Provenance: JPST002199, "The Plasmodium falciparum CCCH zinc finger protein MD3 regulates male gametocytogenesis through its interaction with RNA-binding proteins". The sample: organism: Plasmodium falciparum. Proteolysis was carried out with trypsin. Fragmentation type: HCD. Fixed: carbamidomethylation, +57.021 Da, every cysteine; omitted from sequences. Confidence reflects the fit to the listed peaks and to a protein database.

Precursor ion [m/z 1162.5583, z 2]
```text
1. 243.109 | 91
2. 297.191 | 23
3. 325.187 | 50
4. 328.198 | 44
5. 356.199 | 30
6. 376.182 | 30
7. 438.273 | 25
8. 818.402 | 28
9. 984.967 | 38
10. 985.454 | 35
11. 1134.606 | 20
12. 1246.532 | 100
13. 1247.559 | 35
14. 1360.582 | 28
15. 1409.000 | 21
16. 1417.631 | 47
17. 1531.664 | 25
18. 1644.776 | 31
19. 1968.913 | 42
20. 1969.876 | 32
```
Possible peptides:
1) AGNLPGGIINGNPSEDTNNLNDK (probable)
Elemental formula: C95H154N30O38; Calculated mass: 2323.1040 Da; Explained intensity: 79%; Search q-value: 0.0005; Observed mass: 2323.102 Da
Fragment annotation:
```text
1. 243.109 | 91 (b3)
2. 297.191 | 23 (n/a)
3. 325.187 | 50 (NLP internal)
4. 328.198 | 44 (a4)
5. 356.199 | 30 (b4)
6. 376.182 | 30 (y3)
7. 438.273 | 25 (PGGII internal)
8. 818.402 | 28 (y7)
9. 984.967 | 38 (y19^2)
10. 985.454 | 35 (n/a)
11. 1134.606 | 20 (n/a)
12. 1246.532 | 100 (y11)
13. 1247.559 | 35 (n/a)
14. 1360.582 | 28 (y12)
15. 1409.000 | 21 (n/a)
16. 1417.631 | 47 (y13)
17. 1531.664 | 25 (y14)
18. 1644.776 | 31 (y15)
19. 1968.913 | 42 (y19)
20. 1969.876 | 32 (n/a)
```